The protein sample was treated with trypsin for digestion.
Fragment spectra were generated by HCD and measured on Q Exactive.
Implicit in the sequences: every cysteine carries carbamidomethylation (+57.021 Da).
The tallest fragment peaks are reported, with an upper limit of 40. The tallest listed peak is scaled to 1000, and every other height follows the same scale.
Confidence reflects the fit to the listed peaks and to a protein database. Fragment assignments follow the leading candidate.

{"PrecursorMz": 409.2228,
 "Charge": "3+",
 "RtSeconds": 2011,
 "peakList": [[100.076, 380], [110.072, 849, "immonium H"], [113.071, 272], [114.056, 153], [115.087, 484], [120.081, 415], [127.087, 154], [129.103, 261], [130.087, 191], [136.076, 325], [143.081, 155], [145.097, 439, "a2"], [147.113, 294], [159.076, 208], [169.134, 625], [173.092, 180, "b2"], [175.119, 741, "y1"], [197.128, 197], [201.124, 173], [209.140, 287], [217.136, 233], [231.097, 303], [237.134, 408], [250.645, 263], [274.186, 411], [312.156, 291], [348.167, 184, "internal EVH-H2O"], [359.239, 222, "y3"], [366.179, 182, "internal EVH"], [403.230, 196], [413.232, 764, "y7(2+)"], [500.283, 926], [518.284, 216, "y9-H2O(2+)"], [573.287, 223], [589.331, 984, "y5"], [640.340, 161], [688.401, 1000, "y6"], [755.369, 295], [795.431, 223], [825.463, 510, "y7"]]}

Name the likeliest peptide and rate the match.
ATEVHVTEALR [high, 99%]

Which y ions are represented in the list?
y1, y3, y5, y6 and y7.

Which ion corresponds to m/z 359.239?
The ion observed at m/z 359.239 is y3. It represents the last 3 residues (ALR), charge 1+.

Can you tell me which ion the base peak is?
The signal at m/z 688.401 is annotated y6: the last 6 residues (VTEALR), charge 1+.

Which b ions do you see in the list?
b2.